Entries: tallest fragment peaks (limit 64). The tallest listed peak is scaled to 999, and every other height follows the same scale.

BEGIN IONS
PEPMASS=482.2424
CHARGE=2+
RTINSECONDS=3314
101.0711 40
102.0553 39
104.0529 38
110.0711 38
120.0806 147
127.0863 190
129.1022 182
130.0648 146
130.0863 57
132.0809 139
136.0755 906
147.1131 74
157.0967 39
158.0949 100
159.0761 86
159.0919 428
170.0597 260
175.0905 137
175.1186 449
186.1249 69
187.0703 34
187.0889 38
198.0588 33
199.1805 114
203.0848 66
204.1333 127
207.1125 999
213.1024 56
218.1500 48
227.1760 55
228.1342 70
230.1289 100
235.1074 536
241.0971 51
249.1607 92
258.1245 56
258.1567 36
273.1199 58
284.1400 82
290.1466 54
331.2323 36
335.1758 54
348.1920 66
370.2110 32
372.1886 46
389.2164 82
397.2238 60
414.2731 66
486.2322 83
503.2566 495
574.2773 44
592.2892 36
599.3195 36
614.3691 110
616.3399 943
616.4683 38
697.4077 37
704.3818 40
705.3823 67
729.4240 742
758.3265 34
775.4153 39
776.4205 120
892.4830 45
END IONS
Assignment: AMM[Oxidation]PWIAK (probable)
Modifications: oxidation on M3; Cleavages seen: 5 of 7; Precursor neutral mass: 962.470 Da
Peak identities:
147.1131: y1
218.1500: y2
331.2323: y3
614.3691: y5
203.0848: b2
129.1022: y1-H2O
130.0863: y1-NH3
697.4077: y6-CH4SO
175.0905: a2
104.0529: imm(M)
159.0919: imm(W)
Probably co-isolated: AYILNVDR, charge 2, m/z 482.27; its peaks: y1 175.1186, b2 235.1074, y2 290.1466, b3 348.1920, y3 389.2164, y4 503.2566, y5 616.3399, y6 729.4240, y7 892.4830

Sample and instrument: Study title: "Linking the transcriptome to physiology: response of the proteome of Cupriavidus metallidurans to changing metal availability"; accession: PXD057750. The analysed material came from Cupriavidus metallidurans CH34. Conditions of this sample: medium: Tris-buffered mineral salt medium with sodium gluconate. Enzymatic digestion was performed using trypsin. Mass spectrometer: Orbitrap Exploris 480. Fragmentation method: HCD.